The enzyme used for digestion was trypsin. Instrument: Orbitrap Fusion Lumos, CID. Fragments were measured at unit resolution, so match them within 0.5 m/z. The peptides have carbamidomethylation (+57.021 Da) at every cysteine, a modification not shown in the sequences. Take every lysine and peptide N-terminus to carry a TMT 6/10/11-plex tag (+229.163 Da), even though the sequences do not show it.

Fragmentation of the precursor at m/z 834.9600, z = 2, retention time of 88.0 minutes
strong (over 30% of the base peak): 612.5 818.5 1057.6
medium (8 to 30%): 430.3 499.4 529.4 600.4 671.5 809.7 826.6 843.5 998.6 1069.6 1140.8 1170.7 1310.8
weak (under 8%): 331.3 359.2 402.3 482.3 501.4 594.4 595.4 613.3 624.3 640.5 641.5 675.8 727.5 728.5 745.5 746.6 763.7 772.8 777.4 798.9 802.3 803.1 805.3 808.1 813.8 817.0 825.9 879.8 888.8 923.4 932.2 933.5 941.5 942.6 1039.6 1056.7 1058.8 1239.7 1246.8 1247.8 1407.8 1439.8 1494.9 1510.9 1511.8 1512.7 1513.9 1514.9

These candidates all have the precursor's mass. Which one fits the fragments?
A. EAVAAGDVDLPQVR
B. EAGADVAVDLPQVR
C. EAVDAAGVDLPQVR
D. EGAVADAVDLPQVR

Candidate A, EAVAAGDVDLPQVR.

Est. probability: 99%
Fragment annotation:
y(5) 612.5
b(9) 1057.6
y(11) 1140.8
b(7) 843.5
b(10) 1170.7
b(3) 529.4
b(4) 600.4
y(7) 826.6
y(10) 1069.6
b(2) 430.3
b(5) 671.5
y(9) 998.6
y(13) 1310.8
y(4) 499.4
b(1) 359.2
y(6) 727.5
y(5) 13C 613.3
y(4)-NH3 482.3
b(9) 13C 1058.8
b(6) 728.5
b(8) 942.6
a(3) 501.4
y(5)-NH3 595.4
a(1) 331.3
b(13) 1494.9
y(5)-H2O 594.4
b(9)-H2O 1039.6